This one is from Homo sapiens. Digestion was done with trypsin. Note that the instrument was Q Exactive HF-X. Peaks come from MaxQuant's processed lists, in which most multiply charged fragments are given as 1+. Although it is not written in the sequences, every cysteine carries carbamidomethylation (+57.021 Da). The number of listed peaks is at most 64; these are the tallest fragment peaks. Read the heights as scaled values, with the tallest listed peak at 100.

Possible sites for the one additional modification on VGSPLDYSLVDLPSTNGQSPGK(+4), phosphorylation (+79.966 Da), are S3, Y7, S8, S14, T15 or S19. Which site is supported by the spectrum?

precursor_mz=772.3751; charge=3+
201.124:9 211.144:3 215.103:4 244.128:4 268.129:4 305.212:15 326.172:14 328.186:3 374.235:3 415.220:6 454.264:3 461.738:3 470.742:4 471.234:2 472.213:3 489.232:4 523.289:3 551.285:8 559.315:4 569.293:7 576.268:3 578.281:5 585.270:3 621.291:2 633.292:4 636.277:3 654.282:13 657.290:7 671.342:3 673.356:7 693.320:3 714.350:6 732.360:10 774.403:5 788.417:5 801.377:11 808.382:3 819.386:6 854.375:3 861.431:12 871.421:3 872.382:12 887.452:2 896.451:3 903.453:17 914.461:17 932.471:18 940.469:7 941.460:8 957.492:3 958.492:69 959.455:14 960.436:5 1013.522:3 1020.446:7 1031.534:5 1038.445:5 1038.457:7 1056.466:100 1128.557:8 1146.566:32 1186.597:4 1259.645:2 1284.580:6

The observation of y4 at 472.213 and y6 at 657.290 is consistent with S19 and inconsistent with T15. The signal assigned to y4 at 472.213, y6 at 657.290 and y8 at 872.382 is compatible with S19 and not with S14. The fragment evidence, b9 at 932.471, y10 at 1056.466 and b11 at 1146.566, agrees with S19 but not with S8. Localized to S19: VGSPLDYSLVDLPSTNGQS(ph)PGK(+4).

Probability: 99%
Peaks accounted for:
y3 +PGK(+4) 305.21
y4 +S(ph) 472.21
y6 +GQ 657.29
y8 +TN 872.38
y10 +PS 1056.47
y11++ +L 585.27
y12 +D 1284.58
b3 +VGS 244.13
b5 +PL 454.26
b6 +D 569.29
b7 +Y 732.36
b8 +S 819.39
b9 +L 932.47
b10 +V 1031.53
b11 +D 1146.57
b12 +L 1259.65
y4-H3PO4 374.24
y6-H3PO4 559.32
y7-H3PO4 673.36
y8-H3PO4 774.40
y8-H2O 854.38
y9-H3PO4 861.43
y10-H3PO4 958.49
y10-H2O 1038.46
y11-H2O++ 576.27
y12-H3PO4 1186.60
b6-H2O 551.29
b7-H2O 714.35
b8-H2O 801.38
b9-H2O 914.46
b10-H2O 1013.52
b11-H2O 1128.56
internal SL 201.12
internal PL 211.14
internal VD 215.10
internal PLD 326.17
internal LVD 328.19
internal SLVD 415.22
internal PLDY 489.23